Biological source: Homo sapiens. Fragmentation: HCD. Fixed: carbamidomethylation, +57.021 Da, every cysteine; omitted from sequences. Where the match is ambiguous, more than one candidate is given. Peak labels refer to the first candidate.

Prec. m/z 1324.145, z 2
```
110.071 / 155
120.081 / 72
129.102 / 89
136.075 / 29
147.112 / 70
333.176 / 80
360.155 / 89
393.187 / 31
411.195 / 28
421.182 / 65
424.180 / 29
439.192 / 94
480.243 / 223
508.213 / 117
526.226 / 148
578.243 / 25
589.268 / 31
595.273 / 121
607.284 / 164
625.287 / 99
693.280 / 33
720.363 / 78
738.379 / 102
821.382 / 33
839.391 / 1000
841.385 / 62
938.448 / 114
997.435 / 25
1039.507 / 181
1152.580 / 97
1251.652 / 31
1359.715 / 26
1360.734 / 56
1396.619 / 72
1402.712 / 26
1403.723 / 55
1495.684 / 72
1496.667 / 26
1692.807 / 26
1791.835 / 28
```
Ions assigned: 147.112 [y1 +K]; 333.176 [y3 +GE]; 480.243 [y4 +F]; 595.273 [y5 +D]; 839.391 [y7 +PF]; 938.448 [y8 +V]; 1039.507 [y9 +T]; 1152.580 [y10 +I]; 1251.652 [y11 +V]; 439.192 [b4]; 526.226 [b5 +S]; 625.287 [b6 +V]; 738.379 [b7 +L]; 1396.619 [b14]; 1495.684 [b15 +V]; 129.102 [y1-H2O]; 578.243 [y5-NH3]; 821.382 [y7-H2O]; 421.182 [b4-H2O]; 508.213 [b5-H2O]; 607.284 [b6-H2O]; 720.363 [b7-H2O]; 1692.807 [b17-NH3]; 411.195 [a4]; 360.155 [int(PFD)]; 110.071 [H immonium]; 120.081 [F immonium]
Putative IDs:
- ETAHSVLGSDANDVVITVPFDFGEK, very strong, 99%
PTMs: none; Chemical formula: C117H179N29O41; Bond coverage: 13 of 24